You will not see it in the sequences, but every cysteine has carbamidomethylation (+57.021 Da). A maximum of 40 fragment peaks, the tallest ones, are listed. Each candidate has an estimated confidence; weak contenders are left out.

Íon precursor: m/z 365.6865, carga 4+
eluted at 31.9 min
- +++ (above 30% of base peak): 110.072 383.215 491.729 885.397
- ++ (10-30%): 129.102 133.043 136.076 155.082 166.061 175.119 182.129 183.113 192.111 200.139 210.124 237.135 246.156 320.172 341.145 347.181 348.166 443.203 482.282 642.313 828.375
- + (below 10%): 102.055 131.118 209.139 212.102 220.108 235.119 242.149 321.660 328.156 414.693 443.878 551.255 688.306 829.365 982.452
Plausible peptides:
1) IQVHPGGECVHAR (high)
Mods: only the fixed ones
Formula: C61H98N22O18S
Explained intensity: 77%
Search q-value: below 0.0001
From protein: Cystatin domain-containing protein (DPMN_051146, A0A9D4CI23)
Protein positions: 61-73
Order taken from the database: I1-Q2, V3-H4, G7-E8
Interpreted peaks: 110.07 (H immonium), 885.40 (y8), 491.73 (y9(2+)), 383.22 (y3), 246.16 (y2), 642.31 (y5), 175.12 (y1), 482.28 (y4), 828.38 (y7), 443.20 (y8(2+)), 237.14 (internal VH), 133.04 (C(cam) immonium), 341.15 (internal PGGE), 155.08 (internal PG), 192.11 (y3(2+)), 235.12 (internal HP), 242.15 (b2), 209.14 (internal VH-CO), 414.69 (y7(2+)), 982.45 (y9), 321.66 (y5(2+)), 551.26 (y10-H2O(2+)), 328.16 (y9(3+)), 102.06 (E immonium), 212.10 (internal PGG)

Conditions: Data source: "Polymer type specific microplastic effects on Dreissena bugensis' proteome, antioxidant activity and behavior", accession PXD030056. Sampled organism(s): Dreissena rostriformis bugensis. Recorded for this sample: material: digestive gland. Enzyme used for proteolysis: trypsin. Spectra from Q Exactive HF-X.